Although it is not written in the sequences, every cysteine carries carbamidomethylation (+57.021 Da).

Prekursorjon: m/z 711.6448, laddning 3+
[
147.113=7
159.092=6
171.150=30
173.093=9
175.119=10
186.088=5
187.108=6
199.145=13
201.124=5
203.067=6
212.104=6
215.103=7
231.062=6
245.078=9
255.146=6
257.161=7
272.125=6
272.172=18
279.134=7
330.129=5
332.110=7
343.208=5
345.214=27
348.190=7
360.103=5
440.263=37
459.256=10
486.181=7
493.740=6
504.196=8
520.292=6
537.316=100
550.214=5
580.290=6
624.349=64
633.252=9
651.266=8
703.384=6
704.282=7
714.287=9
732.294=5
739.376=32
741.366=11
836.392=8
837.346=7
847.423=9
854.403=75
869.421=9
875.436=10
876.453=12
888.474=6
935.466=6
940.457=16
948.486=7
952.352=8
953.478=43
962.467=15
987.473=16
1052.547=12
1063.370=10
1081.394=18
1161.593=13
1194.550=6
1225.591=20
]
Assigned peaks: [(171.150, "internal VV-28"), (173.093, "b2"), (175.119, "y1"), (187.108, "internal VD-28"), (199.145, "internal VV"), (203.067, "internal SD"), (215.103, "internal VD"), (231.062, "internal DD"), (245.078, "internal DE"), (255.146, "y2-17"), (272.172, "y2"), (330.129, "internal VDD"), (332.110, "internal SDE"), (343.208, "y3"), (360.103, "internal DDE"), (440.263, "y4"), (486.181, "b5-18"), (504.196, "b5"), (520.292, "y5-17"), (537.316, "y5"), (624.349, "y6"), (633.252, "b6-18"), (651.266, "b6"), (704.282, "b7-18"), (739.376, "y7"), (836.392, "y8-18"), (854.403, "y8"), (935.466, "y9-18"), (952.352, "b9"), (953.478, "y9"), (1052.547, "y10"), (1081.394, "b10")]
Suggested sequence: TASDEFADDEVVDDSPPAPR, 99%
PTMs: none
Monoisotopic mass: 2131.9182 Da
Mass error: -2.6 ppm
Backbone bonds with an ion: 14 of 19
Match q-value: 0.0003
Measured neutral mass: 2131.913 Da
Order taken from the database: T1-A2, S3-E5, A7-D9

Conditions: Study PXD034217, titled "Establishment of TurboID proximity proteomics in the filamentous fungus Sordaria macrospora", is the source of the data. The specimen is from Sordaria macrospora. Mycelium ground in liquid nitrogen, lysed, SDS-denatured; biotinylated proteins enriched on Strep-Tactin Sepharose, short SDS-PAGE, in-gel trypsin digest, C18 StageTips; nanoLC C18 50 cm, Q Exactive HF, HCD, label-free quantification (MaxQuant). Sample conditions: material: mycelium; medium: Sordaria Westergaard's medium with 50 nM biotin and 40 mg/L arginine; time: 4 days growth; treatment: biotin boost 10 µM, 30 min; extract: biotin affinity purification (Strep-Tactin). Peptides were produced with trypsin as the protease. For these measurements the instrument was Q Exactive HF. The peak lists were processed by MaxQuant, which moves fragments of known charge to their 1+ m/z.